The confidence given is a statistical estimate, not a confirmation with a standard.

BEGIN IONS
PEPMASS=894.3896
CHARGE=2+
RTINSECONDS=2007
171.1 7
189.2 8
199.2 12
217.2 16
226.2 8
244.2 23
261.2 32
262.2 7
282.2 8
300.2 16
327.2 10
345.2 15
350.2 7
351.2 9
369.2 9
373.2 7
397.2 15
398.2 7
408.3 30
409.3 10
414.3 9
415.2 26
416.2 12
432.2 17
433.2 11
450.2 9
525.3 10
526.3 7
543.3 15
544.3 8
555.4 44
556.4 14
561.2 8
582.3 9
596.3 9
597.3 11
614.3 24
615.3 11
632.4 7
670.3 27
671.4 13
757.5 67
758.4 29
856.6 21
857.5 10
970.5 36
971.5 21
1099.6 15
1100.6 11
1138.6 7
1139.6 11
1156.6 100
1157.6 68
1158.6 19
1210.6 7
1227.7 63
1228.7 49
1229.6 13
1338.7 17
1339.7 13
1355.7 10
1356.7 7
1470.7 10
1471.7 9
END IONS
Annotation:
mz,ion
189.2,a2
199.2,b2-H2O
217.2,b2
244.2,y2-NH3
261.2,y2
300.2,b3-H2O
408.3,y3
409.3,y3 iso1
415.2,b4-H2O
433.2,b4
543.3,b5-H2O
555.4,y4
556.4,y4 iso1
561.2,b5
614.3,b6-H2O
632.4,b6
670.3,y5
757.5,y6
758.4,y6 iso1
856.6,y7
857.5,y7 iso1
970.5,y8
971.5,y8 iso1
1099.6,y9
1138.6,y10-H2O
1139.6,y10-NH3
1156.6,y10
1157.6,y10 iso1
1210.6,y11-NH3
1227.7,y11
1228.7,y11 iso1
1338.7,y12-NH3
1339.7,y12-NH3 iso1
1355.7,y12
1356.7,y12 iso1
1470.7,y13
1471.7,y13 iso1
Ranked matches:
- ESTDQAGENVSDFFNK | very high
Modifications: none | Formula: C75H110N20O31 | Calculated mass: 1786.7646 Da | Order taken from the database: E1-S2, N15-K16

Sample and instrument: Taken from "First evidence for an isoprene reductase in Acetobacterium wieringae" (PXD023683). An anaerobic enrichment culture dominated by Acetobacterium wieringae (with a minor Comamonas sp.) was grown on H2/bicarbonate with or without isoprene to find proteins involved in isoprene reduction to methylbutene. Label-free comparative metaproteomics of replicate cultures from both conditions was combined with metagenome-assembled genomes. Cleaved with trypsin. MS/MS on Orbitrap Fusion Lumos, fragmentation by HCD. The fragment scans are low resolution (about ±0.5 m/z).